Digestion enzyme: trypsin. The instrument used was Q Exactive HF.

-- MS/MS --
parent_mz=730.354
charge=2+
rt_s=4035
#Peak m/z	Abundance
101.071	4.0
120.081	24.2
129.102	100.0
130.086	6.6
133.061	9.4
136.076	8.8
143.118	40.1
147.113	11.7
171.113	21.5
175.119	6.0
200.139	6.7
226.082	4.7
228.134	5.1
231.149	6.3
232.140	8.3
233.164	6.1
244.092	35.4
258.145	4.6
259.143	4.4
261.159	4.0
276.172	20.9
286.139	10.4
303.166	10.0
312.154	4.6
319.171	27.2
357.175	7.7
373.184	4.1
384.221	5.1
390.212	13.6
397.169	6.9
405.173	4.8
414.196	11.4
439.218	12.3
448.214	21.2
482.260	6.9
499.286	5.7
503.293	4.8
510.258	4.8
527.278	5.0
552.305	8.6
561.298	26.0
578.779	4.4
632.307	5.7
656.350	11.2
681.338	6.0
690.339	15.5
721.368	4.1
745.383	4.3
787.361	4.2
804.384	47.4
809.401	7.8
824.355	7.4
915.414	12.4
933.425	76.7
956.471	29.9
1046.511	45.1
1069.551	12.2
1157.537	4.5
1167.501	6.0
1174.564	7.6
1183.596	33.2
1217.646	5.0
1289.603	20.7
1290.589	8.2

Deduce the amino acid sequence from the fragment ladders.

From precursor m/z 730.354 and charge 2+, the neutral mass comes to 1458.693 Da.

The y series is read from the C-terminus and starts from water plus a proton (19.018):
y1 175.119: +156.101 = R
y2 232.140: +57.021 = G
y3 319.171: +87.031 = S
y4 448.214: +129.043 = E
y5 561.298: +113.084 = L/I
y6 690.339: +129.041 = E
y7 804.384: +114.045 = N
y8 933.425: +129.041 = E
y9 1046.511: +113.086 = L/I
y10 1174.564: +128.053 = Q
y11 1289.603: +115.039 = D
From the final y ion to the whole peptide (MH+): 170.10 = a mass that would fit A + V, or G + L/I

With a proton (1.007) as the starting point, the b ladder from the N-terminus reads:
b2 171.113: +170.106 = a mass that would fit A + V, or G + L/I
b3 286.139: +115.026 = D
b4 414.196: +128.057 = Q
b5 527.278: +113.082 = L/I

What the steps support is {170.106}DQLENELESGR; they leave the rest open. L is written for L/I.

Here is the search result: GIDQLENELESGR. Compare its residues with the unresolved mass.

GI weighs 170.106, for the gap of 170.106.
The whole peptide comes to 1458.695 Da, against 1458.693 measured.

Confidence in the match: high, 99%
Ion assignments: 175.119 = y1 | 232.140 = y2 | 319.171 = y3 | 448.214 = y4 | 561.298 = y5 | 690.339 = y6 | 804.384 = y7 | 933.425 = y8 | 1046.511 = y9 | 1174.564 = y10 | 1289.603 = y11 | 171.113 = b2 | 286.139 = b3 | 414.196 = b4 | 527.278 = b5 | 787.361 = y7-NH3 | 915.414 = y8-H2O | 1157.537 = y10-NH3 | 578.779 = y10-H2O²⁺ | 397.169 = b4-NH3 | 510.258 = b5-NH3 | 143.118 = a2 | 258.145 = a3 | 499.286 = a5 | 244.092 = DQ internal | 357.175 = IDQ internal | 101.071 = imm. Q
Further peaks fit a co-eluting peptide: FKNIFQEIYEK, charge 2, m/z 729.88; its peaks: 147.113 = y1 | 276.172 = b2 | 390.212 = b3 | 439.218 = y3 | 503.293 = b4 | 552.305 = y4 | 809.401 = y6 | 956.471 = y7 | 1069.551 = y8 | 1183.596 = y9